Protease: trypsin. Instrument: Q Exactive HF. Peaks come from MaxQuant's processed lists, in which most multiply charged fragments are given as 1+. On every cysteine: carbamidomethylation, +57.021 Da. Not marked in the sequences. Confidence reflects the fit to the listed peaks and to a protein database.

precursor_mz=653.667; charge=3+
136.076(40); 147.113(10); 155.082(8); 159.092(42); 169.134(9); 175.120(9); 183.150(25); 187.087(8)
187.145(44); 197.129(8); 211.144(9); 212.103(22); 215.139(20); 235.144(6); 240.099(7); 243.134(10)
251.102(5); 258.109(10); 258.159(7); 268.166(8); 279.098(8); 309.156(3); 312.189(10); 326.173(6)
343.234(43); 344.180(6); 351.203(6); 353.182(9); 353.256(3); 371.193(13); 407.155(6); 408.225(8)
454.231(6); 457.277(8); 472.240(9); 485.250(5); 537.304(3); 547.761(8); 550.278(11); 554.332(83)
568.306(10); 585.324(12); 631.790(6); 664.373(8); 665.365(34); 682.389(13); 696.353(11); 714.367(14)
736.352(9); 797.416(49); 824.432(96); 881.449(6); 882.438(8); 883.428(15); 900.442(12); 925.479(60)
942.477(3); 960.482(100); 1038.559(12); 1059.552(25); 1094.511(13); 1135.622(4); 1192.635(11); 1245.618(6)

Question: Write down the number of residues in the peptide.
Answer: Length: 16 residues.

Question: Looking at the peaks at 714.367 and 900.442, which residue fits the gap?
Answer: The difference is 186.075, which corresponds to tryptophan (W), residue mass 186.079.

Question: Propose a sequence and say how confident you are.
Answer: TLEQLEWVYDQPNPVK [99%]

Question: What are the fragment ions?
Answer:
- 136.076: imm(Y)
- 147.113: y1
- 159.092: imm(W)
- 187.145: a2
- 197.129: b2-H2O
- 212.103: int. PN
- 215.139: b2
- 240.099: int. EQ-H2O
- 243.134: int. LE
- 251.102: int. YD-CO
- 258.109: int. EQ
- 279.098: int. YD
- 309.156: int. PNP
- 326.173: b3-H2O
- 343.234: y3
- 344.180: b3
- 353.182: int. LEQ-H2O
- 371.193: int. LEQ
- 407.155: int. YDQ
- 408.225: int. PNPV
- 454.231: b4-H2O
- 457.277: y4
- 472.240: b4
- 537.304: y5-NH3
- 554.332: y5
- 585.324: b5
- 665.365: y6-NH3
- 682.389: y6
- 696.353: b6-H2O
- 714.367: b6
- 797.416: y7
- 882.438: b7-H2O
- 883.428: b7-NH3
- 900.442: b7
- 942.477: y8-H2O
- 960.482: y8
- 1059.552: y9
- 1245.618: y10

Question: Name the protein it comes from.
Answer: Major facilitator superfamily (MFS) profile domain-containing protein (SMACR_01480, A0A8S8ZND5), residues 540 to 555.

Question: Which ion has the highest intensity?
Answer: m/z 960.482 is y8: the last 8 residues (YDQPNPVK), charge 1+.